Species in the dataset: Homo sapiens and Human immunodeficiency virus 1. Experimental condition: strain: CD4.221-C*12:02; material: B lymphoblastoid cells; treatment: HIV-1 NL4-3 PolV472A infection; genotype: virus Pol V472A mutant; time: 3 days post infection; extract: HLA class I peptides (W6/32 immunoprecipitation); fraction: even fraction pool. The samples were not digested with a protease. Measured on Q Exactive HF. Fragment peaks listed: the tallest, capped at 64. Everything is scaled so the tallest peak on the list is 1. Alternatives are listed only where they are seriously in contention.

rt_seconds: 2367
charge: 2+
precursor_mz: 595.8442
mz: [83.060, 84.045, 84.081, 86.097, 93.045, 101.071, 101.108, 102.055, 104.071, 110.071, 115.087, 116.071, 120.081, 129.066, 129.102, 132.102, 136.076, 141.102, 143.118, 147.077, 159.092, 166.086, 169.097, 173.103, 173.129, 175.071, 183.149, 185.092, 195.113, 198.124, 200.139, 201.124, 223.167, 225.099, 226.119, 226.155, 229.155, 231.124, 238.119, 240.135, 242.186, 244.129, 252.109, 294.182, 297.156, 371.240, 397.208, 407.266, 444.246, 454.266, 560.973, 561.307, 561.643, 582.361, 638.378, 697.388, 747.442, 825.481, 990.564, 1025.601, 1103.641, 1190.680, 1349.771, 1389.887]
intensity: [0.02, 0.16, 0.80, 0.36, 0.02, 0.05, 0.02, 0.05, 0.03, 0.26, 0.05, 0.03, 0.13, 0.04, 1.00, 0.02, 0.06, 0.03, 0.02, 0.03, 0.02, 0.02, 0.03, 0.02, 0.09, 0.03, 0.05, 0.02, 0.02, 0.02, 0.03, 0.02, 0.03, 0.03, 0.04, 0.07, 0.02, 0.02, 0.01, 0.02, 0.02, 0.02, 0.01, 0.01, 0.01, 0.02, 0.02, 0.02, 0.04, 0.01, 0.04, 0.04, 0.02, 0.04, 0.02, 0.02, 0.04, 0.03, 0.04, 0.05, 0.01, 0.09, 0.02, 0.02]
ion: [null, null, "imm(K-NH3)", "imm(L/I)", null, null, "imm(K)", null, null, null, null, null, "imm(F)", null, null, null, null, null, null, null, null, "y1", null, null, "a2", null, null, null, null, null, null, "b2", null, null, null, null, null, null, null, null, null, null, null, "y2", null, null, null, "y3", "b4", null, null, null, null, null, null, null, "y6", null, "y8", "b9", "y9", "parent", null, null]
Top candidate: SIKDPKDLKF
Confidence in the match: very high
Close rivals: nothing close
Modifications: none
Calculated monoisotopic mass: 1189.6707 Da
Error: +2.7 ppm
Intensity explained: 39%
Bond coverage: 6 of 9
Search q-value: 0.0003
Protein's organism: Homo sapiens
Residues the ladder does not order: K3-D4, P5-D7